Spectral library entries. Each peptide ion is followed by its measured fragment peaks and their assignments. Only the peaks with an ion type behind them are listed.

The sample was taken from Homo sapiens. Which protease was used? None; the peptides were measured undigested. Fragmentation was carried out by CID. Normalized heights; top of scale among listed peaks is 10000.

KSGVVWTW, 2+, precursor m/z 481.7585
159.092: 405 [immonium W]
205.097: 4379 [y(1)]
288.133: 1761 [y(2)-18]
306.144: 4382 [y(2)]
372.223: 4382 [b(4)]
453.281: 2567 [b(5)-18]
492.222: 3915 [y(3)]
573.282: 662 [y(4)-18]
591.292: 2112 [y(4)]
657.370: 5212 [b(6)]
740.411: 578 [b(7)-18]
758.418: 10000 [b(7)]
Reliability: secure